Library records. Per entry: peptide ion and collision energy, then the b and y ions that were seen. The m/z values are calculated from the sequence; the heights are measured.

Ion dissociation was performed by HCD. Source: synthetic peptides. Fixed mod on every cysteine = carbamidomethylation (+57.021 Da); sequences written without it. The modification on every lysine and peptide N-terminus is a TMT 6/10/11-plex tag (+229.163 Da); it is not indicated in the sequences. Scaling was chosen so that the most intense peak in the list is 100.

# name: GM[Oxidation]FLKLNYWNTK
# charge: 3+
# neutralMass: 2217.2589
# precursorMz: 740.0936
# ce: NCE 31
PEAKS
591.3663|100 y3
777.4457|100 y4
376.2757|67 y1
477.3234|67 y2
639.8859|67 b7(2+)
721.4175|67 b8(2+)
526.3224|33 b5(2+)
582.8644|33 b6(2+)
940.5090|33 y5
1054.5519|33 y6
//

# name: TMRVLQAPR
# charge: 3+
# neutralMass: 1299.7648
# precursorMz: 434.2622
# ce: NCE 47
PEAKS
175.1190|100 y1
331.2179|61 b1
309.6834|49 b3(2+)
272.1717|36 y2
471.2674|34 y4
462.2584|30 b2
584.3515|26 y5
343.2088|24 y3
683.4199|17 y6
359.2176|15 b4(2+)
479.7889|14 b6(2+)
415.7596|13 b5(2+)
172.1080|5 y3(2+)
136.5895|2 y2(2+)
342.2136|2 y6(2+)
618.3595|2 b3
//

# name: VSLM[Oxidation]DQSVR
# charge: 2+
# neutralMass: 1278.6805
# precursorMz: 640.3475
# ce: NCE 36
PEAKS
489.2780|100 y4
175.1190|46 y1
329.2386|35 b1
529.3547|22 b3
416.2707|17 b2
791.4171|11 b5
604.3049|8 y5
274.1874|7 y2
676.3901|7 b4
361.2194|5 y3
951.4564|5 y8
1006.5077|4 b7
919.4756|3 b6
1105.5760|2 b8
//

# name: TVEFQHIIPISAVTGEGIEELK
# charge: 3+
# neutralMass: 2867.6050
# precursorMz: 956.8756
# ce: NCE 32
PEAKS
486.2610|100 b6(2+)
542.8030|54 b7(2+)
834.4559|40 b5
599.3451|38 b8(2+)
376.2757|31 y1
1204.6622|25 y9
1671.9366|25 y14
1197.6830|24 b8
1103.6146|20 y8
1084.5989|19 b7
747.4450|16 y4
917.5505|16 y6
971.5148|15 b6
832.9823|11 b13(2+)
489.3598|10 y2
1461.7998|10 y12
618.4024|9 y3
783.4481|9 b12(2+)
836.4720|9 y14(2+)
1303.7307|9 y10
559.3289|8 b3
704.4135|6 b10(2+)
860.5291|6 y5
1374.7678|6 y11
706.3973|4 b4
1005.0489|4 b17(2+)
1046.5931|4 y7
893.0140|3 y15(2+)
976.5381|3 b16(2+)
1061.5909|3 b18(2+)
1190.6335|3 b20(2+)
331.2179|2 b1
647.8715|2 b9(2+)
1785.0208|2 y15
//

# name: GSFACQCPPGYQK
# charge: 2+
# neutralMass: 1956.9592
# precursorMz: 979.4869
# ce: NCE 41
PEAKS
521.2921|100 b3
592.3292|98 b4
918.5247|85 y6
374.2237|79 b2
821.4719|78 y5
376.2757|69 y1
752.3599|59 b5
880.4185|54 b6
504.3343|40 y2
287.1917|34 b1
1040.4491|27 b7
667.3976|22 y3
1078.5553|7 y7
459.7660|5 y6(2+)
1137.5018|2 b8
1291.5760|2 b10
//

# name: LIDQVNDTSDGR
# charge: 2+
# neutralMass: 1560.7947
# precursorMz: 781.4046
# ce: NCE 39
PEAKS
232.1404|100 y2
571.3653|43 b3
535.2471|41 y5
343.2543|39 b1
699.4238|19 b4
456.3383|15 b2
991.4439|14 y9
1027.5621|10 b7
175.1190|9 y1
798.4922|8 b5
1219.5549|8 y11
1106.4708|7 y10
1330.6688|5 b10
347.1674|4 y3
764.3170|4 y7
912.5352|4 b6
434.1994|3 y4
650.2740|3 y6
863.3854|3 y8
1387.6903|2 b11
1128.6099|1 b8
//

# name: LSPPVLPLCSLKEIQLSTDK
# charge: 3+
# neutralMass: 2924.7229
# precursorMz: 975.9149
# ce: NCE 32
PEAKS
430.2863|100 b2
376.2757|76 y1
343.2543|67 b1
1248.7292|57 y18(2+)
1045.6002|47 y14(2+)
836.5443|29 b6
679.3824|24 y4
947.0678|24 b13(2+)
1292.2452|24 y19(2+)
882.5465|20 b12(2+)
920.5250|18 y6
792.4664|16 y5
1275.7345|16 b19(2+)
723.4603|14 b5
1033.6091|14 y7
760.4584|12 y9(2+)
1003.6099|12 b14(2+)
1124.1812|12 b16(2+)
1200.2029|12 y17(2+)
1067.6392|10 b15(2+)
1102.1422|10 y15(2+)
1162.6517|10 y8
491.3027|8 y2
592.3503|6 y3
860.5165|6 y11(2+)
940.5318|6 y12(2+)
817.0005|4 y10(2+)
527.3391|2 b3
//

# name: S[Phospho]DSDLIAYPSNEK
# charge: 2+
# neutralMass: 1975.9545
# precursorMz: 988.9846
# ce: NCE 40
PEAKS
803.4460|100 y5
376.2757|85 y1
966.5094|29 y6
714.2545|27 b4
505.3183|18 y2
1037.5465|18 y7
619.3613|15 y3
706.3933|12 y4
512.1955|11 b2
827.3386|11 b5
397.1686|8 b1
1263.7146|5 y9
1011.4597|3 b7
//

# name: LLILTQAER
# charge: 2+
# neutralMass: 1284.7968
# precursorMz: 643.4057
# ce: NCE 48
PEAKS
456.3383|100 b2
343.2543|97 b1
175.1190|90 y1
569.4224|69 b3
682.5065|24 b4
375.1987|10 y3
717.3890|9 y6
943.5571|9 y8
304.1616|8 y2
604.3049|8 y5
503.2572|7 y4
783.5541|7 b5
830.4730|7 y7
911.6127|1 b6
//

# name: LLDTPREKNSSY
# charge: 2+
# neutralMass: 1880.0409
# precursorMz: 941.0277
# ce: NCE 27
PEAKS
655.8488|100 y9(2+)
1310.6902|84 y9
571.3653|81 b3
850.4908|33 b11(2+)
1538.8011|26 y11
1209.6425|15 y8
605.3249|13 y8(2+)
806.9748|13 b10(2+)
1425.7172|12 y10
827.4460|11 y5
343.2543|10 b1
456.3383|10 b2
763.4587|10 b9(2+)
672.4130|9 b4
706.4373|6 b8(2+)
//

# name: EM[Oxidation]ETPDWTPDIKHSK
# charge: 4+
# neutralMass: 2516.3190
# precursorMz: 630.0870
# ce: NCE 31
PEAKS
641.8978|100 y7(2+)
428.2676|26 y7(3+)
948.4182|23 b6
736.3385|22 b4
692.4216|17 y8(2+)
594.6699|16 y11(3+)
891.5012|12 y11(2+)
535.8580|11 y5(2+)
376.2757|9 y1
785.4613|8 y9(2+)
635.2908|7 b3
593.3714|6 y6(2+)
600.3667|6 y3
463.3078|5 y2
479.3159|5 y4(2+)
842.9748|5 y10(2+)
461.9502|4 y8(3+)
523.9766|4 y9(3+)
1134.4974|4 b7
357.5744|3 y5(3+)
506.2482|3 b2
1235.5452|3 b8
300.6870|1 y3(2+)
359.2128|1 b1
1282.7883|1 y7
//

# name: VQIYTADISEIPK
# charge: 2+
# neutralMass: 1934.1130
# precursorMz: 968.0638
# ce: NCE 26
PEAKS
473.3285|100 y2
1462.7991|26 b11
1020.5563|22 b7
570.3813|16 b3
329.2386|15 b1
586.4125|14 y3
915.5712|14 y6
457.2972|13 b2
1349.7150|13 b10
733.4446|12 b4
802.4872|12 y5
1133.6404|9 b8
834.4922|8 b5
1365.7463|8 y10
905.5294|7 b6
1202.6830|7 y9
1030.5981|6 y7
376.2757|4 y1
715.4551|4 y4
1101.6353|4 y8
1606.8889|4 y12
1220.6724|3 b9
1478.8303|3 y11
//

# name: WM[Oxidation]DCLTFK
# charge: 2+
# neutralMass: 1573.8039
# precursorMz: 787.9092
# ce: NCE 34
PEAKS
416.2495|100 b1
897.5065|95 y5
376.2757|93 y1
523.3442|63 y2
678.3119|61 b3
624.3918|53 y3
737.4759|29 y4
1012.5335|23 y6
563.2849|16 b2
951.4266|9 b5
1159.5688|9 y7
838.3425|8 b4
1052.4742|8 b6
1199.5427|5 b7
//

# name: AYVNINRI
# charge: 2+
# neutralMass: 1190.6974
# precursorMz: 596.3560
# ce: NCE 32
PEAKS
530.8087|100 b7(2+)
677.3820|93 b4
790.4661|51 b5
891.5047|51 y7
301.2073|49 b1
464.2707|49 b2
563.3391|45 b3
728.4413|30 y6
904.5090|28 b6
629.3729|20 y5
402.2459|11 y3
132.1019|8 y1
//